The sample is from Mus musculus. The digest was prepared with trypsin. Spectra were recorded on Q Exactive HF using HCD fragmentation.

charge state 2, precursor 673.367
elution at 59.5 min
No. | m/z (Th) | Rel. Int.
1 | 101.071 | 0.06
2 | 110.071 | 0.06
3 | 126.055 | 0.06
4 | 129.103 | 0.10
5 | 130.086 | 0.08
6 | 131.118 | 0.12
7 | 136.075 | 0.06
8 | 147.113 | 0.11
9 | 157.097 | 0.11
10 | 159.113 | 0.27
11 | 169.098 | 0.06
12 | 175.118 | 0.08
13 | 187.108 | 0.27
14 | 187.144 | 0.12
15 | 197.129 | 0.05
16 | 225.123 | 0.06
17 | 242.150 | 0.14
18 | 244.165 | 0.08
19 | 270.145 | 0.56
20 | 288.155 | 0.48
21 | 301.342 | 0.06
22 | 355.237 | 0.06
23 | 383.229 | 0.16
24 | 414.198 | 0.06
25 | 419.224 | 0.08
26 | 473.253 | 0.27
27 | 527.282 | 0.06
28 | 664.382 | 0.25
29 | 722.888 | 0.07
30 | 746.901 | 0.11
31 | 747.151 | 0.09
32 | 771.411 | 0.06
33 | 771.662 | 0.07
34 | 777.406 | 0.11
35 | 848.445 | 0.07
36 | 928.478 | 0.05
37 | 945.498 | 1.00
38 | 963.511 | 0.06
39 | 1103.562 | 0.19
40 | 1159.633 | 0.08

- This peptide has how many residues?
  Length: 14 residues.

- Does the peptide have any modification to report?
  Modifications to report: none.

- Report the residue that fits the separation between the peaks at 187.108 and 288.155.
  The residue matching the gap of 101.047 is threonine (T), residue mass 101.048.

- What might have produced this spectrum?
  SVTLPASSALSANK (almost certain)

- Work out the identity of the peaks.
  147.113 y1, 419.224 y4, 777.406 y8, 848.445 y9, 945.498 y10, 473.253 y10²⁺, 1159.633 y12, 187.108 b2, 288.155 b3, 129.103 y1-H2O, 130.086 y1-NH3, 928.478 y10-NH3, 169.098 b2-H2O, 270.145 b3-H2O, 383.229 b4-H2O, 159.113 a2, 414.198 PASSA internal, 527.282 PASSAL internal

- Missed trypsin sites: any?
  None.

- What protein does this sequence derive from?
  Metabotropic glycine receptor (Gpr158, Q8C419), residues 1181 to 1194.

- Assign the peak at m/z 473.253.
  The ion at m/z 473.253 is y10²⁺, corresponding to the last 10 residues (PASSALSANK), charge 2+.